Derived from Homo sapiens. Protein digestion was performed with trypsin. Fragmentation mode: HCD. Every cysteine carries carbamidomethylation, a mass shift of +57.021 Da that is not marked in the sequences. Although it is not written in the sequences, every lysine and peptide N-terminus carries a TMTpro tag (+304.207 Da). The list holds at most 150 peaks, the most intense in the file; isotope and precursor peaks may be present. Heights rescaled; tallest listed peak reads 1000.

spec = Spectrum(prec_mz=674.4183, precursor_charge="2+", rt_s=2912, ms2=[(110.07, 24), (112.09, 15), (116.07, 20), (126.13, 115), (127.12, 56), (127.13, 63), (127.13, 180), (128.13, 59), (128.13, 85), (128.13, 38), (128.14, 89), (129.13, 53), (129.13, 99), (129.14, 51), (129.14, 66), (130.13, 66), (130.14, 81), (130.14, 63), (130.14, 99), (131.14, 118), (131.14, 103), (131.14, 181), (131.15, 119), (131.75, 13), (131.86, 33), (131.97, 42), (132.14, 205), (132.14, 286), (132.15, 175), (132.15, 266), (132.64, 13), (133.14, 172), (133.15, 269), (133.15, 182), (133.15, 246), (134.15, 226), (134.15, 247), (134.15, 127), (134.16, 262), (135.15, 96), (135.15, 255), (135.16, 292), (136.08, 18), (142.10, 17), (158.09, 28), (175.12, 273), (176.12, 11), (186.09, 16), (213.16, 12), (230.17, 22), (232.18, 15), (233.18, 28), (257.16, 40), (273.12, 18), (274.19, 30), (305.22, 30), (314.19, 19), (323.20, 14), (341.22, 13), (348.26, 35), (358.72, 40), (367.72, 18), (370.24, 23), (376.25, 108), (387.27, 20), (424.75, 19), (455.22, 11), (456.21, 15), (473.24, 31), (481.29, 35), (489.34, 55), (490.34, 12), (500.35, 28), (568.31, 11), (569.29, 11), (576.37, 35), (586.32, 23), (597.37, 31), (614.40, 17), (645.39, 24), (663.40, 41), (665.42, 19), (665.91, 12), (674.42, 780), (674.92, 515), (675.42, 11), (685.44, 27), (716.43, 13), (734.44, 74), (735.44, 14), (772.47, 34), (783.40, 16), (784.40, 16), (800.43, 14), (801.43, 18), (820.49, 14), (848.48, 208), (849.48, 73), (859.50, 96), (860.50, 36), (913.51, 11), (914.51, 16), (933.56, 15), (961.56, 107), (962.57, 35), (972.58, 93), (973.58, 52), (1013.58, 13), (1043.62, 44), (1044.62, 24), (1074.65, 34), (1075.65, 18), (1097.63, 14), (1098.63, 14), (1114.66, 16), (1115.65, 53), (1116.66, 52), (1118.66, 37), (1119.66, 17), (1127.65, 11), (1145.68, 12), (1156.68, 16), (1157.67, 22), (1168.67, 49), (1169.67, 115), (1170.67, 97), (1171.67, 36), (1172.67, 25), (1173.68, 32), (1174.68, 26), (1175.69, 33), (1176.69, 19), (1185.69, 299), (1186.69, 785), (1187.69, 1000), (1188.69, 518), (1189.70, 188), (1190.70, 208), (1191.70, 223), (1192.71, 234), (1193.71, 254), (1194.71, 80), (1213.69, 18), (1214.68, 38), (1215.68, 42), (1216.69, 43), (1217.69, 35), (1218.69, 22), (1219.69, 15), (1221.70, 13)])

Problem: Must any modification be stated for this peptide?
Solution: None.

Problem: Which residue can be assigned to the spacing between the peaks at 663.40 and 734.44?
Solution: The distance between the peaks is 71.04, which fits the residue mass of alanine (A), 71.04.

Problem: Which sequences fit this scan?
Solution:
* AISSANLLVR - high

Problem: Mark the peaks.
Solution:
* 175.12 = y1
* 274.19 = y2
* 387.27 = y3
* 500.35 = y4
* 614.40 = y5
* 685.44 = y6
* 772.47 = y7
* 859.50 = y8
* 972.58 = y9
* 376.25 = b1
* 489.34 = b2
* 576.37 = b3
* 663.40 = b4
* 734.44 = b5
* 848.48 = b6
* 961.56 = b7
* 1074.65 = b8
* 158.09 = y1-17
* 257.16 = y2-17
* 370.24 = y3-17
* 597.37 = y5-17
* 645.39 = b4-18
* 716.43 = b5-18
* 1156.68 = b9-17
* 348.26 = a1
* 820.49 = a6
* 933.56 = a7
* 665.42 = precursor-18^2+
* 665.91 = precursor-17^2+
* 674.42 = precursor^2+
* 273.12 = SAN internal
* 341.22 = NLL internal
* 112.09 = imm(R-17)
* 305.22 = tag ion
* 126.13 = reporter ion
* 127.12 = reporter ion
* 127.13 = reporter ion
* 127.13 = reporter ion
* 128.13 = reporter ion
* 128.13 = reporter ion
* 128.13 = reporter ion
* 128.14 = reporter ion
* 129.13 = reporter ion
* 129.13 = reporter ion
* 129.14 = reporter ion
* 129.14 = reporter ion
* 130.13 = reporter ion
* 130.14 = reporter ion
* 130.14 = reporter ion
* 130.14 = reporter ion
* 131.14 = reporter ion
* 131.14 = reporter ion
* 131.14 = reporter ion
* 131.15 = reporter ion
* 132.14 = reporter ion
* 132.14 = reporter ion
* 132.15 = reporter ion
* 132.15 = reporter ion
* 133.14 = reporter ion
* 133.15 = reporter ion
* 133.15 = reporter ion
* 133.15 = reporter ion
* 134.15 = reporter ion
* 134.15 = reporter ion
* 134.15 = reporter ion
* 134.16 = reporter ion
* 135.15 = reporter ion
* 135.15 = reporter ion
* 135.16 = reporter ion
* 176.12 = y1 isotope
* 490.34 = b2 isotope
* 674.92 = precursor^2+ isotope
* 675.42 = precursor^2+ 2nd isotope
* 735.44 = b5 isotope
* 849.48 = b6 isotope
* 860.50 = y8 isotope
* 962.57 = b7 isotope
* 973.58 = y9 isotope
* 1075.65 = b8 isotope

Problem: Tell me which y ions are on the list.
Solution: y1, y2, y3, y4, y5, y6, y7, y8 and y9.